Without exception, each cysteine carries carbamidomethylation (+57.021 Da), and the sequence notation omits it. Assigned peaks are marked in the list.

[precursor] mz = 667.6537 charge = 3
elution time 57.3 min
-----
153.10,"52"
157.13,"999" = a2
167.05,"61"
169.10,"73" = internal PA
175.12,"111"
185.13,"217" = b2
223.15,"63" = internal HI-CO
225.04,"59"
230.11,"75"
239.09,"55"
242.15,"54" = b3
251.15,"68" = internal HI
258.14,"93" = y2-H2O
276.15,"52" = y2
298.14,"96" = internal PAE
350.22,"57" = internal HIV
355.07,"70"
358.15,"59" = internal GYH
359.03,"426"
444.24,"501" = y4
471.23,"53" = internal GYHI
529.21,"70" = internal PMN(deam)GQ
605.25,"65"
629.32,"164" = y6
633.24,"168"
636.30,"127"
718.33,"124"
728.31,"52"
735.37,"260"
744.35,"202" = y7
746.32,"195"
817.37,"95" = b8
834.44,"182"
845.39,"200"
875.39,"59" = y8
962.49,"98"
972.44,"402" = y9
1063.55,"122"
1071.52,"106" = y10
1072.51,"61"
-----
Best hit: AIGSMGYHIVPMN(deam)GQPAEK
Chance of being right: 99%
Modified residues: deamidation on N13
Theoretical neutral mass: 1999.9496 Da
Precursor mass error: -5.1 ppm
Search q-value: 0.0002
Source protein: Uncharacterized protein (NITMOv2_2220, A0A0K2GCF0)
Location: 37-55
Taxon: Nitrospira moscoviensis
Residues the ladder does not order: A1-I2, S4-H8, G14-Q15, P16-A17, E18-K19

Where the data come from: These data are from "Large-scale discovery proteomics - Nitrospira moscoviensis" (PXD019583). The sample material stems from Nitrospira moscoviensis. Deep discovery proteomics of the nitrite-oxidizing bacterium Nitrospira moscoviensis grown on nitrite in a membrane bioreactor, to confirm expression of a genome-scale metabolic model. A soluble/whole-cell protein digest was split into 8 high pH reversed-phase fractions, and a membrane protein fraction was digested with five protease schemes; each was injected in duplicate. Peptides were produced with trypsin as the protease. The spectra were recorded on Q Exactive.